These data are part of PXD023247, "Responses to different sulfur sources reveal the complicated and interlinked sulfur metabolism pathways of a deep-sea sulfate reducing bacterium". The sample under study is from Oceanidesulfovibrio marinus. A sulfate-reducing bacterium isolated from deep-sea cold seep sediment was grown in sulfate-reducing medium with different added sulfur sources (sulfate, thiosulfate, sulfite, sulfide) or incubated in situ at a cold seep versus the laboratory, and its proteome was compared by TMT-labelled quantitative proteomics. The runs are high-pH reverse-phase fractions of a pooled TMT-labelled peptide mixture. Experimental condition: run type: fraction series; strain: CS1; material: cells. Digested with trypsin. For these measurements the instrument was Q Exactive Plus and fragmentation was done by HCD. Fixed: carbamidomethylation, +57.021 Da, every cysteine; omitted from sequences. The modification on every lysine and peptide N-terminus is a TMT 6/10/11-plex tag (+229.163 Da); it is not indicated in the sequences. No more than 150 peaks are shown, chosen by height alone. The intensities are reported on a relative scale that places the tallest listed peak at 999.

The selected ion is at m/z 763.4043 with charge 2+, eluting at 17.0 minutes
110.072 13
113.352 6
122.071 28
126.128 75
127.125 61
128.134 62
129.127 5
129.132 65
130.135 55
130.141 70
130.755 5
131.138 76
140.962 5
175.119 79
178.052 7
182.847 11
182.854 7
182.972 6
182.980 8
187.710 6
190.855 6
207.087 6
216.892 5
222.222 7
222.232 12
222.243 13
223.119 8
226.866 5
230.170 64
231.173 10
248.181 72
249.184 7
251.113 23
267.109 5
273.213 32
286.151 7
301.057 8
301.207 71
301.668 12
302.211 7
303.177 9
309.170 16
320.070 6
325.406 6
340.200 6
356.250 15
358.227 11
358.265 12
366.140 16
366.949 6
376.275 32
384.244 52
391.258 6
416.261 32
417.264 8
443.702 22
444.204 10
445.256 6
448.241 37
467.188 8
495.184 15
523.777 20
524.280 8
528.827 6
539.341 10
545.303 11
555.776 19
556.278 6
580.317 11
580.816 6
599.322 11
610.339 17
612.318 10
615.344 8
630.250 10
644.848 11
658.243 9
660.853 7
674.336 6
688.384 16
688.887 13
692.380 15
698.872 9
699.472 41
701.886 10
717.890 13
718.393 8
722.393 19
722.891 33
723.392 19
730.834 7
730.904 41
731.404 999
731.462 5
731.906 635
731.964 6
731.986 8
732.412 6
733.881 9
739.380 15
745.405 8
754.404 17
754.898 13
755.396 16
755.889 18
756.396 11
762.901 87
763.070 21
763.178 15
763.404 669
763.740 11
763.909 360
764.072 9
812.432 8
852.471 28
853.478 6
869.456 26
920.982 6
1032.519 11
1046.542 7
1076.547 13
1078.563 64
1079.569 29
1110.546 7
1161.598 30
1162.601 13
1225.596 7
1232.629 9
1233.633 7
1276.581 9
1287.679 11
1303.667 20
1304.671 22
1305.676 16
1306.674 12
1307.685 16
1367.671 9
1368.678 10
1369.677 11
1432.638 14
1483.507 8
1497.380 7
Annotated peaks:
175.12	y1 +R
303.18	y2 +Q
416.26	y3 +I
739.38	y6 +GHE
852.47	y7 +L
1078.56	y9 +PE
1225.60	y10 +M[Oxidation]
301.21	b1 +A
448.24	b2 +M[Oxidation]
674.34	b4 +PE
1110.55	b8
555.78	b8++
612.32	b9++ +I
286.15	y2-NH3
1161.60	y10-CH4SO
384.24	b2-CH4SO
610.34	b4-CH4SO
1046.54	b8-CH4SO
273.21	a1
731.40	parent-CH4SO++
754.40	parent-H2O++
763.40	parent++
110.07	immonium H
230.17	intact tag
126.13	tag reporter
127.13	tag reporter
128.13	tag reporter
129.13	tag reporter
129.13	tag reporter
130.14	tag reporter
130.14	tag reporter
131.14	tag reporter
231.17	intact tag isotope
302.21	b1 isotope
417.26	y3 isotope
556.28	b8++ isotope
731.91	parent-CH4SO++ isotope
732.41	parent-CH4SO++ 2nd isotope
763.91	parent++ isotope
853.48	y7 isotope
1079.57	y9 isotope
1162.60	y10-CH4SO isotope
Candidates, best first:
- AM[Oxidation]PELGHEIQR	very strong
Monoisotopic mass: 1524.7922 Da | Mass error: +1.2 ppm | Intensity explained: 74% | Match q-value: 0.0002 | From protein: Protein-export membrane protein SecF (secF, A0A6P1ZKZ6)